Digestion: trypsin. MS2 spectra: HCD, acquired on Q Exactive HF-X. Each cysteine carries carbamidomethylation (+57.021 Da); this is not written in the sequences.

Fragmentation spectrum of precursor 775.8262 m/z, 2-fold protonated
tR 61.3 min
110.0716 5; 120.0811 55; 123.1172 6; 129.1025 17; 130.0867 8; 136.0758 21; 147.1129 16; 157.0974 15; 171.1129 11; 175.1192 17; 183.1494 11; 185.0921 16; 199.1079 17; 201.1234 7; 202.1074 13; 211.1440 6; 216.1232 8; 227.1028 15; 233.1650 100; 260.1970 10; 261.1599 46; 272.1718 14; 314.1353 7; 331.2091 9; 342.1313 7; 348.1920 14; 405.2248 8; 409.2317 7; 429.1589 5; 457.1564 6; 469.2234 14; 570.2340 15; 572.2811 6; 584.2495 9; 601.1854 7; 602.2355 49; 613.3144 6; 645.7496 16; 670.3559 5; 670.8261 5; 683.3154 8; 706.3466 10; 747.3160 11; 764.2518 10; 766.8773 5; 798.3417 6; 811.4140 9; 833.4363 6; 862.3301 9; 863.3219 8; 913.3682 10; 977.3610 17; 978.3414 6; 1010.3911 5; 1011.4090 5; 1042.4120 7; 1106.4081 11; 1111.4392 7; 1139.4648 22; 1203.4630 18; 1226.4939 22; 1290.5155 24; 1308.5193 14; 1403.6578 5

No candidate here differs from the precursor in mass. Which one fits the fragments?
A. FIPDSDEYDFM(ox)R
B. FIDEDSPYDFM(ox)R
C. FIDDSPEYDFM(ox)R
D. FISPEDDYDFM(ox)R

D, sequence FISPEDDYDFM(ox)R. Matched b and y ions stand at 7 for A, 7 for B, 7 for C and 11 for D.

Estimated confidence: secure, 99%
Peak labels: {"y1+": 175.1192, "y3+": 469.2234, "y4+": 584.2495, "y5+": 747.3160, "y7+": 977.3610, "y8+": 1106.4081, "y9+": 1203.4630, "y9++": 602.2355, "y10++": 645.7496, "b2+": 261.1599, "b3+": 348.1920, "y3-CH4SO+": 405.2248, "y5-CH4SO+": 683.3154, "y6-CH4SO+": 798.3417, "y7-CH4SO+": 913.3682, "y8-CH4SO+": 1042.4120, "y9-CH4SO+": 1139.4648, "y9-CH4SO++": 570.2340, "y10-CH4SO+": 1226.4939, "a2+": 233.1650, "int. SP-CO": 157.0974, "int. SP": 185.0921, "int. PE-CO": 199.1079, "int. IS": 201.1234, "int. PE": 227.1028, "int. SPE": 314.1353, "int. PED": 342.1313, "int. SPED": 429.1589, "int. PEDD": 457.1564, "imm(F)": 120.0811, "imm(Y)": 136.0758}